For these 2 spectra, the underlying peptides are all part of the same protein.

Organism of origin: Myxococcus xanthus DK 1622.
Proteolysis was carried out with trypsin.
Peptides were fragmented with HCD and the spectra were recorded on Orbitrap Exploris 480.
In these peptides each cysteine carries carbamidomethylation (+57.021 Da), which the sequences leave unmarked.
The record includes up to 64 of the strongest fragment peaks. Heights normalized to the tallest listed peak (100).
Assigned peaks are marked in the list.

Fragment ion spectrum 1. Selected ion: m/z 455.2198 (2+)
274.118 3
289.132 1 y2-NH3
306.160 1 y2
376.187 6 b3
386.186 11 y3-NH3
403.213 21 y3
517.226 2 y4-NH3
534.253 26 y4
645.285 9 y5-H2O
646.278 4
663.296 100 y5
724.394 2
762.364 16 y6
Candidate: FVEMPMR
P(correct): 0.99

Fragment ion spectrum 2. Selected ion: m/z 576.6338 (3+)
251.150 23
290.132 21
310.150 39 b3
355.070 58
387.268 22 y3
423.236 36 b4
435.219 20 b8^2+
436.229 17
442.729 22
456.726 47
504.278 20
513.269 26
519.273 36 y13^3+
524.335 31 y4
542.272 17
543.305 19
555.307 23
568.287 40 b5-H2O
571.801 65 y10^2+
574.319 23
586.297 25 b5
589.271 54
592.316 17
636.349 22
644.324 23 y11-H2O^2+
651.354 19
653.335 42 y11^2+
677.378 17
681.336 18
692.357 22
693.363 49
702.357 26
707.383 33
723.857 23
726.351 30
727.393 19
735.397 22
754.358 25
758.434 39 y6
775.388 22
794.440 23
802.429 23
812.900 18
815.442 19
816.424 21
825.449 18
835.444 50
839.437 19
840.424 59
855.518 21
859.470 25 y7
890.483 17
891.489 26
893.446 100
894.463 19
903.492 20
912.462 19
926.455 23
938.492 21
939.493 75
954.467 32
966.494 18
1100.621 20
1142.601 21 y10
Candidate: ATHLYPDATSFHLVR
P(correct): 0.99

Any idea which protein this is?
Histidinol-phosphate aminotransferase (hisC, Q1D556).

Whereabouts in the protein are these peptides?
ATHLYPDATSFHLVR (59-73), FVEMPMR (131-137).

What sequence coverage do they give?
6% coverage, from 22 of 363 residues.